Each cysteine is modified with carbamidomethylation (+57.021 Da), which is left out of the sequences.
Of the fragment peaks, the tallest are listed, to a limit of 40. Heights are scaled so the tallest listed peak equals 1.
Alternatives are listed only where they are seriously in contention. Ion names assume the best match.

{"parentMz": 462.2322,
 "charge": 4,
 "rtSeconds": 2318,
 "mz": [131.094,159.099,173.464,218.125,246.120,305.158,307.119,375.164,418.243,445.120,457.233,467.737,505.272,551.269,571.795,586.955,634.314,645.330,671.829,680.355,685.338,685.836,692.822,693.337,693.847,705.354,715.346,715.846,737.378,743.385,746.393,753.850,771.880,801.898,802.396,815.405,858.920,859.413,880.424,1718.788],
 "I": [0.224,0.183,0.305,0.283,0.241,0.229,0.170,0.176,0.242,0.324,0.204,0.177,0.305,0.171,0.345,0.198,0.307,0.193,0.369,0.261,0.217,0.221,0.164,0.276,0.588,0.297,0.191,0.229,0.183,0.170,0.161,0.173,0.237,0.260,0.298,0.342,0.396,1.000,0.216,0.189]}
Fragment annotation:
131.094 z1
159.099 c2-1
218.125 z2
305.158 z3
418.243 z4
457.233 z9^2
467.737 c10^2
505.272 z5
551.269 z11^2
571.795 c12^2
586.955 z18^3
634.314 z6
671.829 c14^2
705.354 z7
715.346 c15^2
715.846 c15^2 isotope
746.393 c8
771.880 c16^2
815.405 c17^2
858.920 c18^2
Possible identities:
#1 AAPGPPHTSTAHAESLSSK (0.99)
PTMs: none
Elemental formula: C78H124N24O28
Precursor mass error: -1.1 ppm
Explained intensity: 47%
Measured neutral mass: 1844.900 Da

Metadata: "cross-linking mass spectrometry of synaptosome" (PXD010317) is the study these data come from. Sample source (organism): Mus musculus. Sample conditions: run type: fraction series; strain: C57BL/6; material: hippocampus; extract: synaptosome fraction; treatment: DSSO cross-linking; fraction: SCX fraction 17. The peptides come from proteins digested with trypsin. Instrument = LTQ Orbitrap Elite; fragmentation = ETD.